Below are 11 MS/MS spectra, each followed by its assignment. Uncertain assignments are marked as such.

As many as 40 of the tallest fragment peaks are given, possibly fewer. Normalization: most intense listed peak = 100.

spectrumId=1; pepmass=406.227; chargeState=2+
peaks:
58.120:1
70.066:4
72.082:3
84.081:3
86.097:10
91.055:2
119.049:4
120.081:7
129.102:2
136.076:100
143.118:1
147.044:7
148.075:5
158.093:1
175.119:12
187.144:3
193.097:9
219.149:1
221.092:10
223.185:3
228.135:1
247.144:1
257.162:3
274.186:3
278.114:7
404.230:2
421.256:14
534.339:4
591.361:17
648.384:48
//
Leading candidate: YGGLFVR - confident, 99%
Backbone bonds with an ion: 6 of 6
Order not fixed by the main ion series: none
Explained peaks: 175.12 y(1) | 274.19 y(2) | 421.26 y(3) | 534.34 y(4) | 591.36 y(5) | 648.38 y(6) | 221.09 b(2) | 278.11 b(3) | 158.09 y(1)-17 | 257.16 y(2)-17 | 404.23 y(3)-17 | 193.10 a(2) | 219.15 internal FV-28 | 228.14 internal GGL | 247.14 internal FV | 72.08 immonium V | 86.10 immonium L/I | 120.08 immonium F | 136.08 immonium Y

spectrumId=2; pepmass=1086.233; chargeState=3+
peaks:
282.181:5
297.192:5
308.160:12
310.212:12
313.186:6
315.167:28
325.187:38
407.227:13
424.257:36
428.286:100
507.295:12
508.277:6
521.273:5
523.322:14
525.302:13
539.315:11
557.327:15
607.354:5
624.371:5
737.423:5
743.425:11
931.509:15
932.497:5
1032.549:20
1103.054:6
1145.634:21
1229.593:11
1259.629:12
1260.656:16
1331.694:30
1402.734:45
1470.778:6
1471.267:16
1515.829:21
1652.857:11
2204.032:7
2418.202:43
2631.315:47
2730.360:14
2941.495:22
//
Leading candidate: TVNPLVNVVDFFEQ[+0.9840]HIAADLTSTSVEPIAK selected as M+1 - leaning, 80%; TVNPLVN[+0.9840]VVDFFEQHIAADLTSTSVEPIAK selected as M+1 - doubtful, 10%
Explained peaks for the first candidate: 428.29 y(4) | 557.33 y(5) | 743.43 y(7) | 931.51 y(9) | 1032.55 y(10) | 1145.63 y(11) | 1260.66 y(12) | 1331.69 y(13) | 1402.73 y(14) | 1515.83 y(15) | 1652.86 y(16) | 1103.05 y(20)^2+ | 1259.63 y(23)^2+ | 2941.50 y(27) | 1471.27 y(27)^2+ | 315.17 b(3) | 525.30 b(5) | 624.37 b(6) | 539.32 y(5)-18 | 507.30 b(5)-18 | 508.28 b(5)-17 | 607.35 b(6)-17 | 282.18 internal PIA | 310.21 internal PLV | 313.19 internal VNV | 325.19 internal NPL | 523.32 internal PLVNV

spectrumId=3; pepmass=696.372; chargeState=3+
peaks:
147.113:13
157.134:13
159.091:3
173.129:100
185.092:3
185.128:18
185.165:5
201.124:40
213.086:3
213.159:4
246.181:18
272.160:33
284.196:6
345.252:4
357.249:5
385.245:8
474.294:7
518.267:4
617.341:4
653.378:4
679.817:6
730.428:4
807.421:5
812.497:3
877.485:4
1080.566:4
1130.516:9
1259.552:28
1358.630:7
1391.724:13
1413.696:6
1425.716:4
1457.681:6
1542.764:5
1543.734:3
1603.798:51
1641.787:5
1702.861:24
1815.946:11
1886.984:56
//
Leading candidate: TVAIVPDIAREDAFDEVVK - confident, 99%
Backbone bonds with an ion: 10 of 18
Order not fixed by the main ion series: T1-V2, P6-D7, I8-D12, A13-D15
Explained peaks: 147.11 y(1) | 246.18 y(2) | 345.25 y(3) | 173.13 y(3)^2+ | 474.29 y(4) | 807.42 y(7) | 1391.72 y(12) | 1603.80 y(14) | 1702.86 y(15) | 1815.95 y(16) | 1886.98 y(17) | 201.12 b(2) | 272.16 b(3) | 385.25 b(4) | 357.25 a(4) | 157.13 internal AI-28 | 185.09 internal PD-28 | 185.13 internal AI | 185.17 internal IV-28 | 213.09 internal PD | 213.16 internal IV | 284.20 internal VAI

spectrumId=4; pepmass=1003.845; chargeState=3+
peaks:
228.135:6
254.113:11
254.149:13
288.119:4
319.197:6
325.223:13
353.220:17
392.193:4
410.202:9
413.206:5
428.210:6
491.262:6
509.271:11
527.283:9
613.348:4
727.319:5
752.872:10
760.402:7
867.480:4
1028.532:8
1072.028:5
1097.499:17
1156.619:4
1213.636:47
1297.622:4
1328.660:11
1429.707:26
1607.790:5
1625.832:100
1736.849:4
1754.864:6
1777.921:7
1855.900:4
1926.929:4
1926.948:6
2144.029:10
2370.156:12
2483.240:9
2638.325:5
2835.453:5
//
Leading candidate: SSPVGVINLSEATEPVTDGPNK[+57.0215]FFFTAK - leaning, 70%; something else - doubtful, 30%
Explained peaks: 319.20 y(3) | 760.40 y(6) | 1156.62 y(9) | 1213.64 y(10) | 1328.66 y(11) | 1429.71 y(12) | 1625.83 y(14) | 1754.86 y(15) | 1855.90 y(16) | 1926.95 y(17) | 1072.03 y(19)^2+ | 2370.16 y(21) | 2483.24 y(22) | 2835.45 y(26) | 428.21 b(5) | 527.28 b(6) | 1736.85 y(15)-18 | 254.11 b(3)-18 | 410.20 b(5)-18 | 509.27 b(6)-18 | 228.14 internal IN | 254.15 internal PVG | 288.12 internal SEA | 353.22 internal PVGV

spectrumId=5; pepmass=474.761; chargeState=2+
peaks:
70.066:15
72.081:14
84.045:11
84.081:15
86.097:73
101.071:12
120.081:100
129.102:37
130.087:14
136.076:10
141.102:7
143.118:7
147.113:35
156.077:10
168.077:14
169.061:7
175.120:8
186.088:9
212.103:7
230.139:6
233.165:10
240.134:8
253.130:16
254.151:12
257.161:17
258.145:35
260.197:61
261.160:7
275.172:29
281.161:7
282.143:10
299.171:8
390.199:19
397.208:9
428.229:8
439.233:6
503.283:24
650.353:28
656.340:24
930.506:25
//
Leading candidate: QGIFLN[+0.9840]QK - confident, 99%
Backbone bonds with an ion: 6 of 7
Order not fixed by the main ion series: Q1-G2
Explained peaks: 147.11 y(1) | 275.17 y(2) | 390.20 y(3) | 503.28 y(4) | 650.35 y(5) | 186.09 b(2) | 299.17 b(3) | 129.10 y(1)-18 | 130.09 y(1)-17 | 257.16 y(2)-18 | 258.15 y(2)-17 | 168.08 b(2)-18 | 169.06 b(2)-17 | 281.16 b(3)-18 | 282.14 b(3)-17 | 428.23 b(4)-18 | 656.34 b(6)-18 | 101.07 a(1) | 233.17 internal IF-28 | 261.16 internal IF | 84.05 immonium Q-17 | 84.08 immonium K-17 | 86.10 immonium L/I | 120.08 immonium F

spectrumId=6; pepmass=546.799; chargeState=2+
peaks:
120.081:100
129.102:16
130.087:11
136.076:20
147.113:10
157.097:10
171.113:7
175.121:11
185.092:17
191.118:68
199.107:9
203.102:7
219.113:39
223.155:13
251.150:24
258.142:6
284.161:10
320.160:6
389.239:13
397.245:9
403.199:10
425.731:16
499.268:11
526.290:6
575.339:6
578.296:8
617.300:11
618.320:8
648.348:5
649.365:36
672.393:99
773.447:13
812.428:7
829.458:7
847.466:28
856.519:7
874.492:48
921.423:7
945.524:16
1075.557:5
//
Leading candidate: FATTPSVIEK - confident, 99%
Backbone bonds with an ion: 7 of 9
Order not fixed by the main ion series: S6-V7, I8-E9
Explained peaks: 147.11 y(1) | 389.24 y(3) | 575.34 y(5) | 672.39 y(6) | 773.45 y(7) | 874.49 y(8) | 945.52 y(9) | 219.11 b(2) | 320.16 b(3) | 129.10 y(1)-18 | 130.09 y(1)-17 | 258.14 y(2)-18 | 403.20 b(4)-18 | 191.12 a(2) | 157.10 internal PS-28 | 171.11 internal TP-28 | 185.09 internal PS | 199.11 internal TP | 203.10 internal TT | 284.16 internal PSV | 397.25 internal PSVI | 526.29 internal PSVIE | 120.08 immonium F

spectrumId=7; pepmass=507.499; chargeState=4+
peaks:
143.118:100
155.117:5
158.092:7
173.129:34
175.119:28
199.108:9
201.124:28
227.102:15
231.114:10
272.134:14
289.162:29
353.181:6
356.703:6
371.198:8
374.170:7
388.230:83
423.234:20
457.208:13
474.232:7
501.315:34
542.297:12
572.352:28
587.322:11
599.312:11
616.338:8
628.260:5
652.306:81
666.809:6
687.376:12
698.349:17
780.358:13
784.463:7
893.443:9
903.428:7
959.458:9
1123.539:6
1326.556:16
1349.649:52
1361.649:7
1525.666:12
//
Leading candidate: VTPSVSIPDDKYDALVNR, carrying a calcium ion in place of two protons (+37.947 Da) at an undetermined site - tentative, 40%; something else - tentative, 60%
Explained peaks: 175.12 y(1) | 289.16 y(2) | 388.23 y(3) | 501.32 y(4) | 572.35 y(5) | 687.38 y(6) | 201.12 b(2) | 158.09 y(1)-17 | 272.13 y(2)-17 | 1326.56 y(11)-17 | 173.13 a(2) | 199.11 internal TP

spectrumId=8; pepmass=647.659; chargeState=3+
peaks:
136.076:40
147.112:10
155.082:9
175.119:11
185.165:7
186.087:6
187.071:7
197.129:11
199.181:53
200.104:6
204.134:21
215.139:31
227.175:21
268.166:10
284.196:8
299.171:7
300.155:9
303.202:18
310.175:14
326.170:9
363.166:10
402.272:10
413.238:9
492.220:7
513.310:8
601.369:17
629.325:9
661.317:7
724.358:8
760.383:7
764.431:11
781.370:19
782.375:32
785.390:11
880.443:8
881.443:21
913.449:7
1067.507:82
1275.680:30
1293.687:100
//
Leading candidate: not identified

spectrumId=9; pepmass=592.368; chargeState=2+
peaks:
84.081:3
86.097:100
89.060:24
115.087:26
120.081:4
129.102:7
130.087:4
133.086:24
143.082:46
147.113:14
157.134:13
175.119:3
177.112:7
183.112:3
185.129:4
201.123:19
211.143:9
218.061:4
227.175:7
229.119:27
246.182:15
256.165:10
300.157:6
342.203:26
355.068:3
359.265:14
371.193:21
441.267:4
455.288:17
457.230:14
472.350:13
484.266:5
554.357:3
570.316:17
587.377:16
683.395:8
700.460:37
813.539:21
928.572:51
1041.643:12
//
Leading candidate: AALDIIDILVK - confident, 99%
Backbone bonds with an ion: 9 of 10
Order not fixed by the main ion series: none
Explained peaks: 147.11 y(1) | 246.18 y(2) | 359.27 y(3) | 472.35 y(4) | 587.38 y(5) | 700.46 y(6) | 813.54 y(7) | 928.57 y(8) | 143.08 b(2) | 256.17 b(3) | 371.19 b(4) | 129.10 y(1)-18 | 130.09 y(1)-17 | 115.09 a(2) | 157.13 internal AL-28 | 185.13 internal AL | 201.12 internal LD-28 | 227.18 internal II | 229.12 internal LD | 300.16 internal ALD | 342.20 internal LDI | 455.29 internal LDII | 457.23 internal DIID | 84.08 immonium K-17 | 86.10 immonium L/I

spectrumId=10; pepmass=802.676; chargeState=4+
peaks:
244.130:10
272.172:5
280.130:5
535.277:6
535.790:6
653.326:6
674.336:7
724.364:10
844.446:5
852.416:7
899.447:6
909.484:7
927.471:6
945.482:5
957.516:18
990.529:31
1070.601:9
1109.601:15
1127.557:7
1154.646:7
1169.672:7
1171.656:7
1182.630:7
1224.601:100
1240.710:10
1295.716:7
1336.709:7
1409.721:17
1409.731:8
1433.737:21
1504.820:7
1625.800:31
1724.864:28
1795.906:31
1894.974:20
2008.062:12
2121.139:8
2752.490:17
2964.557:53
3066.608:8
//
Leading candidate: AATPDGLGPHAVLLVAVSEK[+57.0215]PFQQASEYVR - doubtful, 35%; something else - leaning, 65%
Explained peaks: 653.33 y(5) | 724.36 y(6) | 852.42 y(7) | 1127.56 y(9) | 1224.60 y(10) | 1409.72 y(11) | 1625.80 y(13) | 1724.86 y(14) | 1795.91 y(15) | 1894.97 y(16) | 2008.06 y(17) | 2121.14 y(18) | 2752.49 y(25) | 2964.56 y(27) | 244.13 b(3) | 899.45 b(10)-18 | 535.28 b(12)-18^2+ | 1182.63 b(13)-18 | 1295.72 b(14)-18

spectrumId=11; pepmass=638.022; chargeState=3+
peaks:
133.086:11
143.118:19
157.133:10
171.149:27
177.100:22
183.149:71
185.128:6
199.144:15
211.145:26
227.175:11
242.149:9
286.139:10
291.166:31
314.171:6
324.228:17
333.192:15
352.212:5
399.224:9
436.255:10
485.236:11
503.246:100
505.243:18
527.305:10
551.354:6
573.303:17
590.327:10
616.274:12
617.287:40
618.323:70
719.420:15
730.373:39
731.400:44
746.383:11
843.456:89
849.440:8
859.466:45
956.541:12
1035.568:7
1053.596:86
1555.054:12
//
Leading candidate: [+57.0215]-FKGDIIQPILLNPDGSK - tentative, 50%; FK[+57.0215]GDIIQPILLNPDGSK - doubtful, 20%; something else - doubtful, 30%
Explained peaks for the first candidate: 291.17 y(3) | 503.25 y(5) | 617.29 y(6) | 730.37 y(7) | 843.46 y(8) | 956.54 y(9) | 1053.60 y(10) | 527.31 y(10)^2+ | 333.19 b(2) | 505.24 b(4) | 618.32 b(5) | 859.47 b(7) | 485.24 y(5)-18 | 177.10 a(1) | 590.33 a(5) | 183.15 internal PI-28 | 211.15 internal PI | 227.18 internal II | 242.15 internal IQ | 286.14 internal GDI | 324.23 internal PIL | 399.22 internal GDII | 551.35 internal PILLN

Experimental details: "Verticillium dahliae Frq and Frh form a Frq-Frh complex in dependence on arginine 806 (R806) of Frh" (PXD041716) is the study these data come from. The sample under study is from Verticillium dahliae JR2. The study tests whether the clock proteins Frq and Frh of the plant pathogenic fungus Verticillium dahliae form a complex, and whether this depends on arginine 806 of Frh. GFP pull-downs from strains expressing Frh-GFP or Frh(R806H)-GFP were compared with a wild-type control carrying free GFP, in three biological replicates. Digestion was done with trypsin. Run on Q Exactive HF. Fragment m/z values are singly charged equivalents where a charge could be assigned, and as recorded otherwise.